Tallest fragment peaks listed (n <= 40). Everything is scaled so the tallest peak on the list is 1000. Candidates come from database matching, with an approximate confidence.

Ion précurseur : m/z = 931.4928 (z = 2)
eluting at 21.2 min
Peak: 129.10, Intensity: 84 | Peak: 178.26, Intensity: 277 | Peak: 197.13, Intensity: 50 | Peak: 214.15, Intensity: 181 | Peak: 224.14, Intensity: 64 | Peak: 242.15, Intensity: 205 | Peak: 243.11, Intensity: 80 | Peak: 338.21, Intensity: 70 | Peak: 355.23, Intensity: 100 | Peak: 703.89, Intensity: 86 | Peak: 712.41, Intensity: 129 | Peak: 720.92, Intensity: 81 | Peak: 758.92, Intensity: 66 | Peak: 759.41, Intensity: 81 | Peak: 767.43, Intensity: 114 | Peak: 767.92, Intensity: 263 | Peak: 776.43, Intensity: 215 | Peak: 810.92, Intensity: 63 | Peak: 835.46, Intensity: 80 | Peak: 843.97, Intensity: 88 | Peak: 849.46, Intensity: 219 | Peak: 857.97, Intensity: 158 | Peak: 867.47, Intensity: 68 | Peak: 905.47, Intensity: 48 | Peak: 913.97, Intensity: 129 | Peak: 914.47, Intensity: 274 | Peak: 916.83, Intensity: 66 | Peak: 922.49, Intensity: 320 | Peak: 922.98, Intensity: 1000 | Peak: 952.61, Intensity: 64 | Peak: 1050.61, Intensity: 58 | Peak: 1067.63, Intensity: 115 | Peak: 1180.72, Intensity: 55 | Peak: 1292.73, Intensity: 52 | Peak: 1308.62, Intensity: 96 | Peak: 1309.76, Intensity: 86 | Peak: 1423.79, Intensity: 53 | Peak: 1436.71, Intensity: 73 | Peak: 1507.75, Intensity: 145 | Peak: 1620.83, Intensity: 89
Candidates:
#1 QLIAKNRKDIENQYE [0.99]
Matched intensity: 75% | Bond coverage: 11 of 14 | From protein: Keratin, type I cytoskeletal 9 (KRT9, P35527)
Annotation:
| m/z | ion |
|---|---|
| 214.15 | a2 |
| 224.14 | b2-H2O |
| 242.15 | b2 |
| 243.11 | int(NQ) |
| 338.21 | b3-NH3 |
| 355.23 | b3 |
| 703.89 | b12-NH3++ |
| 712.41 | b12++ |
| 767.43 | b13-H2O++ |
| 767.92 | b13-NH3++ |
| 776.43 | b13++ |
| 810.92 | y13++ |
| 849.46 | b14-NH3++ |
| 857.97 | b14++ |
| 922.49 | prec-H2O++ |
| 922.98 | prec-NH3++ |
| 952.61 | b8 |
| 1050.61 | b9-NH3 |
| 1067.63 | b9 |
| 1180.72 | b10 |
| 1292.73 | b11-NH3 |
| 1308.62 | y10 |
| 1309.76 | b11 |
| 1423.79 | b12 |
| 1436.71 | y11 |
| 1507.75 | y12 |
| 1620.83 | y13 |

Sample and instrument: This one is from Homo sapiens. Sample details: material: cell lysate affinity pull-down; extract: anti-HA pull-down. Digestion enzyme: Glu-C. Note that the data were acquired on Orbitrap Fusion Lumos with HCD fragmentation.